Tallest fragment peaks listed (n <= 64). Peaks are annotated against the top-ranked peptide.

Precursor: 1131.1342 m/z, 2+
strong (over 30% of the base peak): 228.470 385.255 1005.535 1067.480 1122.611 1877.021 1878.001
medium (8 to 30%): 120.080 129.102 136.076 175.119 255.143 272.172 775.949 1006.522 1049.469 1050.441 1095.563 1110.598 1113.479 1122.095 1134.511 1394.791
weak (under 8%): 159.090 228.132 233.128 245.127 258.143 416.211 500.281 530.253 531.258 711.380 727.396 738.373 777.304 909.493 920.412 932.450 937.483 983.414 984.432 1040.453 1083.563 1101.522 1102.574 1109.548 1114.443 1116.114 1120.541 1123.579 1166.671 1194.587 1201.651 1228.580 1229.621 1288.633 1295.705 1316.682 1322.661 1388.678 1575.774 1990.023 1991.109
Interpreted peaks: 175.119 -> y1; 272.172 -> y2; 385.255 -> y3; 500.281 -> y4; 727.396 -> y6; 1166.671 -> y10; 1394.791 -> y12; 775.949 -> y13^2; 258.143 -> b3; 711.380 -> b8; 1095.563 -> b11; 1877.021 -> b18; 255.143 -> y2-NH3; 1122.611 -> precursor-NH3^2; 228.132 -> int GLG
Likeliest peptide: SLGLGPGERVEVQVLNIDIPR (0.90)
Modifications: none
Calculated monoisotopic mass: 2260.2539 Da
Error: -0.0 ppm
Backbone bonds with an ion: 9 of 20
Protein: S1 RNA-binding domain-containing protein 1 (SRBD1, Q8N5C6)
Protein positions: 964-984
Organism: Homo sapiens
Precursor neutral mass: 2260.254 Da
Order not shown by the fragments: S1-G3, L4-E8, V10-E11, V12-L15, N16-I17

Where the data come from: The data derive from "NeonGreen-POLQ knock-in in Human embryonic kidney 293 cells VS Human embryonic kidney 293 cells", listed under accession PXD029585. Origin (species): Homo sapiens. Pull-down of endogenously NeonGreen-tagged DNA polymerase theta (Polθ) from nuclear extracts of HEK-293T knock-in cells to identify its binding partners, compared with the same beads incubated in extracts of untagged parental HEK cells. The study addresses how Polθ repairs DNA double-strand breaks in mitosis and interacts with homologous recombination proteins; three independent experiments were analysed. Recorded for this sample: strain: HEK-293T; material: nuclear extract; extract: mNeonGreen-Trap immunoprecipitation. Proteins were proteolysed with trypsin. MS instrument: Orbitrap Exploris 480 | fragmentation: HCD.